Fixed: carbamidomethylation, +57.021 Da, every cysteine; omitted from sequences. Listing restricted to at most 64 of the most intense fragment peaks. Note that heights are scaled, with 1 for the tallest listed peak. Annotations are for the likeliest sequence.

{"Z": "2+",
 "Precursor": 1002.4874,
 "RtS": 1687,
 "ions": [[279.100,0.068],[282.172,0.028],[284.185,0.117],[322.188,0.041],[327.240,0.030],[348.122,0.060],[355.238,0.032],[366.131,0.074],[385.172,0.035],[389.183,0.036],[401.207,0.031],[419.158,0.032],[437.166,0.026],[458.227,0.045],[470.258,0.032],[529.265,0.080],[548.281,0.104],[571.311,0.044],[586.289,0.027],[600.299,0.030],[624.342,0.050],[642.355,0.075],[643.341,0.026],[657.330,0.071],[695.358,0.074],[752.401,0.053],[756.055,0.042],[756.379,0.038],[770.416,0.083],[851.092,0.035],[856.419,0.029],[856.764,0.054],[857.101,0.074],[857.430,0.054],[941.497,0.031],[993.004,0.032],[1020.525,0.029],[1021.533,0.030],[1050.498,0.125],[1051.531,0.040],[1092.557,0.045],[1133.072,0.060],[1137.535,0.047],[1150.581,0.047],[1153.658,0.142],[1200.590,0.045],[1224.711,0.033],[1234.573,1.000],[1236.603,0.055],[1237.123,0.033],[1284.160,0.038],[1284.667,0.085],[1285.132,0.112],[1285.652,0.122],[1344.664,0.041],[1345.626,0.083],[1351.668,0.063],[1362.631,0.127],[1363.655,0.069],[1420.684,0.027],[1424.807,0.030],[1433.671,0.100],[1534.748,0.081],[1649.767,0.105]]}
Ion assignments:
y2 +FR	322.188
y4 +PE	548.281
y5 +F	695.358
y8 +PEE	1050.498
y9 +S	1137.535
y10 +P	1234.573
y11 +Q	1362.631
y12 +A	1433.671
y13 +T	1534.748
y14 +D	1649.767
b4	355.238
b5 +D	470.258
b6 +T	571.311
b7 +A	642.355
b8 +Q	770.416
b11 +PSP	1051.531
y11-NH3	1345.626
b7-H2O	624.342
b8-H2O	752.401
a4	327.240
int. AIDT	401.207
Proposed peptide: GIAIDTAQPSPEEFPEFR 0.99
Modifications: none | Chemical formula: C90H134N22O30 | Matched intensity: 51% | Bonds covered: 11 of 17 | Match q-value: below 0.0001 | Observed mass: 2002.960 Da | Residues the ladder does not order: G1-I4, P15-E16, F17-R18

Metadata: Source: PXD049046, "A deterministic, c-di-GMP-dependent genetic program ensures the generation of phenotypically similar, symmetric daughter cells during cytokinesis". organism=Myxococcus xanthus. Sample conditions: material: cells; treatment: biotin 100 µM and cephalexin 35 µg/ml; time: 4 h; medium: 1% CTT liquid medium; extract: streptavidin enrichment of biotinylated proteins, on-bead tryptic digest. The protein sample was treated with trypsin for digestion. The measurements used Orbitrap Exploris 480 as the mass spectrometer and HCD for fragmentation.